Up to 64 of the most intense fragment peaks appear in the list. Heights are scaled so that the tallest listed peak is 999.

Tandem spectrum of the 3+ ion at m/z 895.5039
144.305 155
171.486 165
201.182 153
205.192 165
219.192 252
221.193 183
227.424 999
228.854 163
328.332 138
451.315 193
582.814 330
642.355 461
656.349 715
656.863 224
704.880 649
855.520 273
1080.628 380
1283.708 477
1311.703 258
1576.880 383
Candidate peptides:
#1 (+304.21)-GALFRDEAFPPVPQSLGFK(+304.21), 90%
Modifications: an iTRAQ 8-plex tag on the N-terminus and an iTRAQ 8-plex tag on K19; Elemental formula: C112[13C]14H194N30[15N]2O32; Theoretical neutral mass: 2683.4947 Da; Intensity explained: 42%; Cleavages seen: 6 of 18; Measured neutral mass: 2683.490 Da; Residues whose order the peaks leave open: G1-A8, P11-V12, P13-Q14, S15-F18
Fragment annotation: 656.349 [b9²⁺]; 704.880 [b10²⁺]; 1080.628 [y7]; 582.814 [b8²⁺]; 855.520 [y5]; 1311.703 [b9]; 451.315 [y1]

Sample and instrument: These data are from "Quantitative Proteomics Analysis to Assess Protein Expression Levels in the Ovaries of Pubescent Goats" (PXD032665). The sample was prepared from Capra hircus. Recorded for this sample: strain: Anhui white goat; material: ovary; itraq mix: prepubertal and pubertal ovaries. Protein cleavage by trypsin. The peptides were measured on Q Exactive HF.